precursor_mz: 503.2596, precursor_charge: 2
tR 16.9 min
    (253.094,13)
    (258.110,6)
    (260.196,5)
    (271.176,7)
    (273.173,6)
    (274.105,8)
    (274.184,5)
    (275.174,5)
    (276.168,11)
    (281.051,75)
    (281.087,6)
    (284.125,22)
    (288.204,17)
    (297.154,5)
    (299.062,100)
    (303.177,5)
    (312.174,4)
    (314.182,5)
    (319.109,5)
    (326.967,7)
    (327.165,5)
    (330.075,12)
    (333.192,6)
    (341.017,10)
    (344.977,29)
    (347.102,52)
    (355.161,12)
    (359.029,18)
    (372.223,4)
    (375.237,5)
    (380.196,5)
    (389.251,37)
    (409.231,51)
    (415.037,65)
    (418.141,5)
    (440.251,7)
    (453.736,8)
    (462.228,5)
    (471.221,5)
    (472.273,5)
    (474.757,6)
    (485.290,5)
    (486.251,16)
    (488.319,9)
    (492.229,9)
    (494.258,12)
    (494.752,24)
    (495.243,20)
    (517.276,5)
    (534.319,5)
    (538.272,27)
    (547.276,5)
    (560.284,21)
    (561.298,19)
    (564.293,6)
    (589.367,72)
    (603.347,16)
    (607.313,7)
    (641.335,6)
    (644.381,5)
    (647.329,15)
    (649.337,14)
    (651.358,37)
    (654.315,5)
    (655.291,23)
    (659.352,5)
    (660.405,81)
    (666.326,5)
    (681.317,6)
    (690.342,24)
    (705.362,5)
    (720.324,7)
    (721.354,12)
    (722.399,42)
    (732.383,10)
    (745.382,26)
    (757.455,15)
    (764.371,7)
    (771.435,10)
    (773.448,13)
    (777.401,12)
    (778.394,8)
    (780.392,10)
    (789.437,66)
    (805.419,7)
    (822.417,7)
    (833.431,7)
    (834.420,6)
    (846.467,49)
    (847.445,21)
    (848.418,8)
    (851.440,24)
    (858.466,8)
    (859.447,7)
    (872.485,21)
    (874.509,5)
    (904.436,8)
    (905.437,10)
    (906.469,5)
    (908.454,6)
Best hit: GPEALEPHR
Estimated confidence: 99%
Monoisotopic mass: 1004.5039 Da | Precursor error: +0.7 ppm | Share of listed intensity explained: 18% | Bonds covered: 7 of 8 | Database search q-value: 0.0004 | Protein match: Energy-dependent translational throttle protein EttA (mac1, Q1DEU5) | Species: Myxococcus xanthus | Cleavage: one end was not made by the enzyme | Order not shown by the fragments: H8-R9
Peaks accounted for: 284.125 b3, 312.174 y2, 327.165 a4, 355.161 b4, 409.231 y3, 474.757 y8++, 494.258 precursor-H2O++, 494.752 precursor-NH3++, 538.272 y4, 651.358 y5, 705.362 y6-NH3, 722.399 y6, 833.431 y7-H2O, 834.420 y7-NH3, 851.440 y7

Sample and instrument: The origin of the sample is Myxococcus xanthus DK 1622. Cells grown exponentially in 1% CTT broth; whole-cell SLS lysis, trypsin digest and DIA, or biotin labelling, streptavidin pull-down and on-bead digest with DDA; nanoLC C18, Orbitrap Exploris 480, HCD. The sample: strain: DK1622 background; material: cells. Proteolysis was carried out with trypsin. Run on Orbitrap Exploris 480, fragmented with HCD.